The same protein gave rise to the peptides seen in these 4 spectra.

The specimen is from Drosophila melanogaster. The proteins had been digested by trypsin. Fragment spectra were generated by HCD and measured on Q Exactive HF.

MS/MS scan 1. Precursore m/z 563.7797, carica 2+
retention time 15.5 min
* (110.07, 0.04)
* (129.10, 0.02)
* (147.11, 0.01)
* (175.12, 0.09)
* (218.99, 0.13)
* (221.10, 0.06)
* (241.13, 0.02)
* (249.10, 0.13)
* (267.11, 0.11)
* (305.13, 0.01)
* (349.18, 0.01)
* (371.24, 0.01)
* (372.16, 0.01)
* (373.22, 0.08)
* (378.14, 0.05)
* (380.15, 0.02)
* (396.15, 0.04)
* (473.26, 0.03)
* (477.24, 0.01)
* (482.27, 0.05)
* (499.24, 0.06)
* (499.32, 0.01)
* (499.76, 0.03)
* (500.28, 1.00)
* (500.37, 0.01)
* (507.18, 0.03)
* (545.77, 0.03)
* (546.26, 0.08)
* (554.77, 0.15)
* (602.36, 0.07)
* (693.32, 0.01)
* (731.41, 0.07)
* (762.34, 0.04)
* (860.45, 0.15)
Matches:
1) EHEETKPTR	99%
Assignments:
immonium H	110.07
y1	175.12
b2-18	249.10
b2	267.11
y3	373.22
b3-18	378.14
b3	396.15
b4-18	507.18
p-18^2	554.77
y5	602.36
y6	731.41
y7	860.45

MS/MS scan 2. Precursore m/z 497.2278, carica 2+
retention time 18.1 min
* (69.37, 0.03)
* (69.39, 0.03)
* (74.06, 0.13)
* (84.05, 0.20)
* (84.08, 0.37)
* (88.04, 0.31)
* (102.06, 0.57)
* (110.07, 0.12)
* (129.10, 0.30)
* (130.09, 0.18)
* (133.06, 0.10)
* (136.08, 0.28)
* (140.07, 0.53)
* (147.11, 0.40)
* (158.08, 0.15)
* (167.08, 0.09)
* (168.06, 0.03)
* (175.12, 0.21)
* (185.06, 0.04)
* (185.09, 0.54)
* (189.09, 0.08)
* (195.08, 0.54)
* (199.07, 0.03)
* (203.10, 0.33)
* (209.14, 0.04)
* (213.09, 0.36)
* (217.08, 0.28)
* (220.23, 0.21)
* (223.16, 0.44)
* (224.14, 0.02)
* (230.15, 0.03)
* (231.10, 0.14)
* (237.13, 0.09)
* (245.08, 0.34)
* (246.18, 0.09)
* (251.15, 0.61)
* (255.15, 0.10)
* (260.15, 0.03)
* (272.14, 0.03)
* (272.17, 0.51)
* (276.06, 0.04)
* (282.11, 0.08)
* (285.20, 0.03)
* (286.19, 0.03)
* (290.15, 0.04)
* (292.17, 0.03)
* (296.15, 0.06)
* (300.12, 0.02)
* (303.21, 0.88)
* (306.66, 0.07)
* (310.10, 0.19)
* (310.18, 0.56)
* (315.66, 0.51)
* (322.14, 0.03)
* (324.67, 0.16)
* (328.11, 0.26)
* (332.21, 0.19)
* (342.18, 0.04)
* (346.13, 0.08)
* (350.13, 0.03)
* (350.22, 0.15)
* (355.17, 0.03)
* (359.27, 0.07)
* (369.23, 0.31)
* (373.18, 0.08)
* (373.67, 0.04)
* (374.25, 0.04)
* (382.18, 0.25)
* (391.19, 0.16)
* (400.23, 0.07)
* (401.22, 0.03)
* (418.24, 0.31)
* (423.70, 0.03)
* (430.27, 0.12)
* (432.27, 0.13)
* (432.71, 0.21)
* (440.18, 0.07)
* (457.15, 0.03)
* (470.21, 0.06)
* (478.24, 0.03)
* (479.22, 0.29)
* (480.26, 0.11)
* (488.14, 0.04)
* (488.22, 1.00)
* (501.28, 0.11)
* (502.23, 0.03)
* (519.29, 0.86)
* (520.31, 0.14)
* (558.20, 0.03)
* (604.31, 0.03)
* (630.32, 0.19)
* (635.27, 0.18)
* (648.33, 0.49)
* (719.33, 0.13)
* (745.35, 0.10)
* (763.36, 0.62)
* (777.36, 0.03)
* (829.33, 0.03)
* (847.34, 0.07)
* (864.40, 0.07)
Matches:
1) ETDETDRK	99%
Assignments:
immonium T	74.06
immonium E-18	84.05
immonium K-17	84.08
immonium D	88.04
a1	102.06
y1-18	129.10
y1-17	130.09
y1	147.11
internal TD-28	189.09
internal TD-18	199.07
a2	203.10
b2-18	213.09
internal TD	217.08
b2	231.10
internal DE	245.08
y4^2	260.15
internal DR	272.14
y2-18	285.20
y2-17	286.19
y2	303.21
y5-18^2	315.66
y5^2	324.67
b3-18	328.11
b3	346.13
y6-18^2	373.18
y6-17^2	373.67
y6^2	382.18
y3-18	400.23
y3-17	401.22
y3	418.24
y7-18^2	423.70
y7^2	432.71
b4-18	457.15
p-18^2	488.22
y4-18	501.28
internal ETDR	502.23
y4	519.29
b5-18	558.20
y5-18	630.32
y5	648.33
y6-18	745.35
y6	763.36
b7-18	829.33
b7	847.34
y7	864.40

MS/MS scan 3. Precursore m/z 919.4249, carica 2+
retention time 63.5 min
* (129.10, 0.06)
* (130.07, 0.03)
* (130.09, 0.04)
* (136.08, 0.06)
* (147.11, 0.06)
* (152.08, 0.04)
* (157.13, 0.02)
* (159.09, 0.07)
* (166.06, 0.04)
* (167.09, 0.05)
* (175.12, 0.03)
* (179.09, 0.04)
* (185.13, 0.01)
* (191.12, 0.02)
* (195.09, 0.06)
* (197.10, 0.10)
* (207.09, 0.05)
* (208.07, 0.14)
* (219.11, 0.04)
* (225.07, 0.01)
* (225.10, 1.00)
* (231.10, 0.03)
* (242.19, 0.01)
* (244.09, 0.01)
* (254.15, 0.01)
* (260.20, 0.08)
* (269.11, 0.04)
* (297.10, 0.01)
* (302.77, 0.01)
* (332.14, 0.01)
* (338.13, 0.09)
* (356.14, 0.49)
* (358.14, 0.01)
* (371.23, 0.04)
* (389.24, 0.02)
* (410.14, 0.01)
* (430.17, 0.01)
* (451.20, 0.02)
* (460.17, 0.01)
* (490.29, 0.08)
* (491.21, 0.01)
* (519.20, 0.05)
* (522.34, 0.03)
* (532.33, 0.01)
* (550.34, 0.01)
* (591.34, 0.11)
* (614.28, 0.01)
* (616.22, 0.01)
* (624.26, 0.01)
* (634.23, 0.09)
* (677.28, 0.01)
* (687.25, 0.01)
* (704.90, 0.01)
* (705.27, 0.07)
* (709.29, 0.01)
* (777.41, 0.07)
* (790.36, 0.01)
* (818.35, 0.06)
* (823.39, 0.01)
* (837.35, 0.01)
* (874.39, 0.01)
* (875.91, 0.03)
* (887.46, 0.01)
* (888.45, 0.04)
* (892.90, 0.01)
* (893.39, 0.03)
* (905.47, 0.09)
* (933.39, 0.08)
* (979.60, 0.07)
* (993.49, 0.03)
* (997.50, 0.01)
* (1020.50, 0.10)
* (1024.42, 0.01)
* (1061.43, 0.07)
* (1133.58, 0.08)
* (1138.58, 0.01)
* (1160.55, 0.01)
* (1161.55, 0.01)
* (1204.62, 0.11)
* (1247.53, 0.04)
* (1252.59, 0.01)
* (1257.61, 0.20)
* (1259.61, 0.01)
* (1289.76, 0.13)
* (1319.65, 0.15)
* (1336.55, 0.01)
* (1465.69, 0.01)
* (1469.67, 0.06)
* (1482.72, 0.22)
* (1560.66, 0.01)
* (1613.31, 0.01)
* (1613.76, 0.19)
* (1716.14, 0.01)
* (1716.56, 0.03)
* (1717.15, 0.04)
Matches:
1) SHMYDALDQWTTELK	99%
Assignments:
y1-18	129.10
y1-17	130.09
immonium Y	136.08
y1	147.11
internal AL-28	157.13
immonium W	159.09
internal AL	185.13
a2	197.10
b2-18	207.09
b2	225.10
internal TE	231.10
y2-18	242.19
internal DQ	244.09
y2	260.20
internal HM	269.11
internal TTE	332.14
b3-18	338.13
b3	356.14
y3-18	371.23
y3	389.24
internal MYD	410.14
internal DQW	430.17
y4	490.29
a4	491.21
b4	519.20
y5	591.34
b5-18	616.22
b10^2	624.26
b5	634.23
b6-18	687.25
b6	705.27
y6	777.41
a7	790.36
b7	818.35
y14^2	875.91
y7-18	887.46
y7-17	888.45
y7	905.47
b8	933.39
y8	1020.50
b9	1061.43
y9	1133.58
y10	1204.62
b10	1247.53
y11	1319.65
y12-17	1465.69
y12	1482.72
b13-18	1560.66
y13	1613.76

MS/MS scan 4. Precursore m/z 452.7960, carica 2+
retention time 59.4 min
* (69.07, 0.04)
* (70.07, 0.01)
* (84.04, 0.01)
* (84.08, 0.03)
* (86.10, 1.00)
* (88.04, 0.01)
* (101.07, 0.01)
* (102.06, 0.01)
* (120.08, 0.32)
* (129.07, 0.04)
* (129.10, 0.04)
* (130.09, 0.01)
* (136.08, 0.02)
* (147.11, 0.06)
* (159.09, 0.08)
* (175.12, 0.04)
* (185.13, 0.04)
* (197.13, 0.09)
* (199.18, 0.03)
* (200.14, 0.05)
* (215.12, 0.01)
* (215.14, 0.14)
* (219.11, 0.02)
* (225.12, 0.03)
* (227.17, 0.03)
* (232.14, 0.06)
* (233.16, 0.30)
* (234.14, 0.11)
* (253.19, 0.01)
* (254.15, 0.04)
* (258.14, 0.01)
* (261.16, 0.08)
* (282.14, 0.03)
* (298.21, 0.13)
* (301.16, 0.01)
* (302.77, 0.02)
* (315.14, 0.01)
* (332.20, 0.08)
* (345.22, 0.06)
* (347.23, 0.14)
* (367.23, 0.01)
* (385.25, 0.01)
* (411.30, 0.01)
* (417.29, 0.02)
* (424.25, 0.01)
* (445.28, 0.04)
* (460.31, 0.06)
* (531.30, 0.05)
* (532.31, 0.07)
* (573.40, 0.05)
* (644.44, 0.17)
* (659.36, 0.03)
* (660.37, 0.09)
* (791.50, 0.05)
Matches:
1) IFALILSK	99%
Assignments:
immonium K-17	84.08
immonium L/I	86.10
immonium F	120.08
y1-18	129.10
y1-17	130.09
y1	147.11
internal AL	185.13
internal LI-28	199.18
internal FA	219.11
internal LI	227.17
a2	233.16
y2	234.14
b2	261.16
internal ALI	298.21
b3	332.20
y3	347.23
internal ALIL	411.30
b4	445.28
y4	460.31
y5	573.40
y6	644.44
y7	791.50

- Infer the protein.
  Su(P) protein (mPges2, O77287).

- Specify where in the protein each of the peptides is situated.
  EHEETKPTR (92-100), ETDETDRK (249-256), SHMYDALDQWTTELK (332-346), IFALILSK (410-417).

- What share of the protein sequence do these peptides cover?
  The sequence coverage is 40 of 419 residues, equal to 10%.